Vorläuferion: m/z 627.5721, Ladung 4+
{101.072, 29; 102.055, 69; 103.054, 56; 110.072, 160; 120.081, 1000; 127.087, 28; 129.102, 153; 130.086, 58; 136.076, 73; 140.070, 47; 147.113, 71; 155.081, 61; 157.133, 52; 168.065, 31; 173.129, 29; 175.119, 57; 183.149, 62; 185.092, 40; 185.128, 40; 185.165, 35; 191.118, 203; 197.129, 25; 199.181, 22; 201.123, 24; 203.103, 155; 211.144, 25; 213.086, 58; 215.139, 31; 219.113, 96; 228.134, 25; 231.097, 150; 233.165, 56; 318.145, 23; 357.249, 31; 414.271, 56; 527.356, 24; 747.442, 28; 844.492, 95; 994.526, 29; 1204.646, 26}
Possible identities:
#1 FATETEILDHFGC(pam)KPGYLGPIK	30%
Explained peaks: 147.113 is y1 +K, 357.249 is y3 +PI, 414.271 is y4 +G, 527.356 is y5 +L, 747.442 is y7 +GY, 844.492 is y8 +P, 219.113 is b2 +FA, 129.102 is y1-H2O, 130.086 is y1-NH3, 191.118 is a2, 127.087 is int. PG-CO, 155.081 is int. PG, 183.149 is int. PI-CO, 203.103 is int. TE-CO, 211.144 is int. PI, 213.086 is int. TE-H2O, 231.097 is int. TE, 318.145 is int. PGY, 102.055 is immonium E, 110.072 is immonium H, 120.081 is immonium F, 136.076 is immonium Y

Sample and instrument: Biological source: Bordetella bronchiseptica. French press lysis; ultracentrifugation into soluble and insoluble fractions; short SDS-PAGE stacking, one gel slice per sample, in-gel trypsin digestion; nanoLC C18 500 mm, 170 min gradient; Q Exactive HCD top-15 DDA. Proteins were subjected to digestion with trypsin. Source instrument: Q Exactive.